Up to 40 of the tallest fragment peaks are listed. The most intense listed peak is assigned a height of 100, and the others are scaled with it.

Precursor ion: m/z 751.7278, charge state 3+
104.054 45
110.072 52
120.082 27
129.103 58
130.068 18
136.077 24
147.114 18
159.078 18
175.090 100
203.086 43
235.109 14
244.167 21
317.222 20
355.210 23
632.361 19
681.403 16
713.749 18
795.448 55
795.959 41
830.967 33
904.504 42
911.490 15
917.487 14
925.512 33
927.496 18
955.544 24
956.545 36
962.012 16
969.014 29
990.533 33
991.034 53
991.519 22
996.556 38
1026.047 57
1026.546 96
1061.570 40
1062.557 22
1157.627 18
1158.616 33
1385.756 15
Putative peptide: MAAGDFAPLRQWLDVNIHAK, 99%
Mods: none | Calculated mass: 2252.1524 Da | Precursor mass error: +4.0 ppm | Explained intensity: 61% | Cleavages seen: 10 of 19 | Observed mass: 2252.162 Da | Stretches of unproven order: P8-D14, V15-I17, H18-A19
Annotated peaks: 104.054 [Imm-M], 110.072 [Imm-H], 120.082 [Imm-F], 129.103 [y1-H2O], 147.114 [y1], 175.090 [a2], 203.086 [b2], 355.210 [y3], 681.403 [y6], 795.448 [y13++], 830.967 [y14++], 904.504 [y15++], 962.012 [y16++], 990.533 [y17++], 991.034 [y17++ iso1], 1026.047 [y18++], 1026.546 [y18++ iso1], 1061.570 [y19++]

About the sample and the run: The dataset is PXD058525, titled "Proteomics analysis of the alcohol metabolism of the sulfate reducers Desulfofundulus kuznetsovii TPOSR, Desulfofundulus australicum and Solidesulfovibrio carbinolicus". Sample conditions: material: cells; genotype: wild type; treatment: electron donor: methanol; dose: 20 mM; medium: sulfate basal medium with cobalt and vitamin B12; time: mid-exponential phase. Enzyme: trypsin. For these measurements the instrument was Orbitrap Exploris 480 and fragmentation was done by HCD.